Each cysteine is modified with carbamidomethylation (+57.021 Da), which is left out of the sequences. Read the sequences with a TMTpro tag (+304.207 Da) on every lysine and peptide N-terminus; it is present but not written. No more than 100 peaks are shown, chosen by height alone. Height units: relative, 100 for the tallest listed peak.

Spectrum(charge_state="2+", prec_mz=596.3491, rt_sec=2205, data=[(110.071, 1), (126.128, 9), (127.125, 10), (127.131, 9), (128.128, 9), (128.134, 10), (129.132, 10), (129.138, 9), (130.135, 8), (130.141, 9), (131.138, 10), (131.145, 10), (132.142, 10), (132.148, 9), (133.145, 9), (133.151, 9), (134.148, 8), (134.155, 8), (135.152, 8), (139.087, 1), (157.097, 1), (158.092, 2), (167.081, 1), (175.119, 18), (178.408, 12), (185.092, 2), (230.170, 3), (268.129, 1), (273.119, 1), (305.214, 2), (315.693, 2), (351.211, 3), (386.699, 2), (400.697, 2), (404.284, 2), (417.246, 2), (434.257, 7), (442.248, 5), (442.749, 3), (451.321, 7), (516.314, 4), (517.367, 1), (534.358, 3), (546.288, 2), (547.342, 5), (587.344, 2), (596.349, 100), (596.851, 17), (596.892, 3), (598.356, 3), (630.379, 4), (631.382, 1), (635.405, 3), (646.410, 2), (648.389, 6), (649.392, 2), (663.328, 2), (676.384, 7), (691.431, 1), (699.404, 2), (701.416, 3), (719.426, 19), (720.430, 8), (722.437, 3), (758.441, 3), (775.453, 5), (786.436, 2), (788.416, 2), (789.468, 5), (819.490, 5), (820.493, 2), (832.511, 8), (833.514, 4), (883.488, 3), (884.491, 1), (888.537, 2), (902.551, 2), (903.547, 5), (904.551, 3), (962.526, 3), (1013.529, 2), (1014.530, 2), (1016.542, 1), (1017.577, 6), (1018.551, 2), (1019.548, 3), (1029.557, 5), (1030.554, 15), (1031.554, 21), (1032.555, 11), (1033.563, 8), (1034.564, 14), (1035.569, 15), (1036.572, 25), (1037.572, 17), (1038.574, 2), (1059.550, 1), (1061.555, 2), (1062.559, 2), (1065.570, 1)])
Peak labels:
m/z 175.12: y1 +R
m/z 417.25: y3 +LE
m/z 516.31: y4 +V
m/z 758.44: y6 +IE
m/z 434.26: b1 +E
m/z 547.34: b2 +I
m/z 676.38: b3 +E
m/z 775.45: b4 +V
m/z 888.54: b5 +L
m/z 1017.58: b6 +E
m/z 158.09: y1-NH3
m/z 648.39: a3
m/z 587.34: p-H2O 2+
m/z 596.35: p 2+
m/z 305.21: tag ion
m/z 126.13: reporter
m/z 127.13: reporter
m/z 127.13: reporter
m/z 128.13: reporter
m/z 128.13: reporter
m/z 129.13: reporter
m/z 129.14: reporter
m/z 130.14: reporter
m/z 130.14: reporter
m/z 131.14: reporter
m/z 131.15: reporter
m/z 132.14: reporter
m/z 132.15: reporter
m/z 133.15: reporter
m/z 133.15: reporter
m/z 134.15: reporter
m/z 134.16: reporter
m/z 135.15: reporter
m/z 596.85: p 2+ 13C
m/z 649.39: a3 13C
Leading candidate: EIEVLER (30%) / ELELLDR (30%) / anything else (40%)
More than one peptide fits the precursor and some of the fragments.
Precursor neutral mass: 1190.684 Da
Another precursor seems to contribute: EITALAPSTM[Oxidation]K, 3+, precursor 596.01. Ions: y1 451.32, y2 598.36, y3 699.40, b4 719.43, y4 786.44, b5 832.51, y5 883.49, b6 903.55

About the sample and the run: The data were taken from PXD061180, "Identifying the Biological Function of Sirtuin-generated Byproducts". The sample material stems from Homo sapiens. Experimental condition: strain: HCT116; material: cell lysate; extract: soluble fraction after 48-58 °C heat gradient; multiplexed treatments: water control, O-acetyl-ADP-ribose, ADP-ribose, nicotinamide, NAD, AMP (1 mM each). Digestion: trypsin. Instrument used: Orbitrap Fusion Lumos. Fragmentation used: HCD.